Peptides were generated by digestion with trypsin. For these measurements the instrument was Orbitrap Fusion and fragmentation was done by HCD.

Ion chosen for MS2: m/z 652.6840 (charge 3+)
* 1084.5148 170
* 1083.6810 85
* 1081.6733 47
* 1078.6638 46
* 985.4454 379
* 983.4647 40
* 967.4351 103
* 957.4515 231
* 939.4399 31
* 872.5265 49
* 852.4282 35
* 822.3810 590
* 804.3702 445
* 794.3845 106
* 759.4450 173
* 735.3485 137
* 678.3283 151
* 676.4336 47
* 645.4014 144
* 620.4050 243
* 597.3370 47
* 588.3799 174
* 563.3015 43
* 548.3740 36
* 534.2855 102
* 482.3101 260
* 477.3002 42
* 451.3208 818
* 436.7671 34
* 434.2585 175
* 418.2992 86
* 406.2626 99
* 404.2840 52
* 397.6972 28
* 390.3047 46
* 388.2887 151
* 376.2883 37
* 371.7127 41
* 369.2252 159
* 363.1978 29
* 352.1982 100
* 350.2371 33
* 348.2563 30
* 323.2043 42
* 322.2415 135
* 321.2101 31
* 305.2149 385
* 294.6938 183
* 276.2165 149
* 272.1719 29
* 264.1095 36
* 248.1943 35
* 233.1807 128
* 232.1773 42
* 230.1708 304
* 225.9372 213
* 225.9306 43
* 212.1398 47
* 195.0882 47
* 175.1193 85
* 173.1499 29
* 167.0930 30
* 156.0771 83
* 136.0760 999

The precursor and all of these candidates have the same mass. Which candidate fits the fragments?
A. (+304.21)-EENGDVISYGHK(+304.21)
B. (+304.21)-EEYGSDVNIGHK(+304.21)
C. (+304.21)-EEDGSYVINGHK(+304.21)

Result: C, (+304.21)-EEDGSYVINGHK(+304.21). How many b and y ions does each candidate match? 7 for A, 11 for B and 15 for C.

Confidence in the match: secure
Annotation: {"immonium Y": 136.08, "int GH-CO": 167.09, "int GH": 195.09, "y2++": 294.69, "intact tag": 305.21, "y3++": 323.20, "y4-NH3++": 371.71, "a1": 406.26, "b1": 434.26, "y5++": 436.77, "y1": 451.32, "b2": 563.30, "y2": 588.38, "y3": 645.40, "b3": 678.33, "b4": 735.35, "y4": 759.45, "a5": 794.38, "b5-H2O": 804.37, "b5": 822.38, "y5": 872.53, "a6": 957.45, "b6-H2O": 967.44, "b6": 985.45, "b7": 1084.51}